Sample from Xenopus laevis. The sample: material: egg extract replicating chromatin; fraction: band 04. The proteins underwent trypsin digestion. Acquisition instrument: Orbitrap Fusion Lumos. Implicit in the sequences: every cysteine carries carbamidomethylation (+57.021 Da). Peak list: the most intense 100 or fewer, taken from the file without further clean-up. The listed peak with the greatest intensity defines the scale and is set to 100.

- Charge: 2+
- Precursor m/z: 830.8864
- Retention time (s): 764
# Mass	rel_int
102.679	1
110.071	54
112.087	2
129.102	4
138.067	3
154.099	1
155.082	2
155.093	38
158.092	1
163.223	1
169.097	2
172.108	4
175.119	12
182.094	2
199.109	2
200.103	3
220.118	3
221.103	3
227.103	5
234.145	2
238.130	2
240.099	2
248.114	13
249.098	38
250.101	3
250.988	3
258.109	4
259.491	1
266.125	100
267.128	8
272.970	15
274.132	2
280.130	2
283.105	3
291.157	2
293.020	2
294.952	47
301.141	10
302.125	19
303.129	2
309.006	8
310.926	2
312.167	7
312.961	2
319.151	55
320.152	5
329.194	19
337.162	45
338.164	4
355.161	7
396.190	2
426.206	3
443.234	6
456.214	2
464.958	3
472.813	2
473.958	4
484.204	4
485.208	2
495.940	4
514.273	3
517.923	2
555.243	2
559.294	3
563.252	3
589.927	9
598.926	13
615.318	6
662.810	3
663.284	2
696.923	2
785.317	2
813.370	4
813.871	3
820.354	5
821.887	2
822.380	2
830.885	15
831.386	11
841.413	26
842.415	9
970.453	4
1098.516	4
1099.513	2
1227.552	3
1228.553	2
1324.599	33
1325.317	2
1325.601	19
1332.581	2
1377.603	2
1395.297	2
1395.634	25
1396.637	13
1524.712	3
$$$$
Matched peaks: 175.12 y1 +R, 329.19 y3 +PG, 443.23 y4 +N, 514.27 y5 +A, 615.32 y6 +T, 841.41 y8 +PE, 970.45 y9 +E, 1098.52 y10 +Q, 1227.55 y11 +E, 1324.60 y12 +P, 662.81 y12^2, 1395.63 y13 +A, 266.13 b2 +HQ, 337.16 b3 +A, 563.25 b5 +PE, 820.35 b7 +QE, 1332.58 b12, 158.09 y1-NH3, 312.17 y3-NH3, 426.21 y4-NH3, 248.11 b2-H2O, 249.10 b2-NH3, 319.15 b3-H2O, 238.13 a2, 821.89 parent-H2O^2, 830.89 parent^2, 155.08 int. PG, 169.10 int. AP, 172.11 int. QA-CO, 199.11 int. PE-CO, 200.10 int. QA, 227.10 int. PE, 240.10 int. EQ-H2O, 258.11 int. EQ, 355.16 int. PEQ, 484.20 int. PEQE, 110.07 immonium H, 112.09 immonium R-NH3, 250.10 b2-NH3 iso1, 267.13 b2 iso1, 320.15 b3-H2O iso1, 338.16 b3 iso1, 485.21 int. PEQE iso1, 831.39 parent^2 iso1, 842.42 y8 iso1, 1099.51 y10 iso1, 1228.55 y11 iso1, 1325.60 y12 iso1, 1396.64 y13 iso1
Candidates, best first:
* HQAPEQEPETANPGR: 0.99
Modifications: none | Theoretical neutral mass: 1659.7601 Da | Intensity explained: 71% | Cleavages seen: 11 of 14 | Organism: Xenopus laevis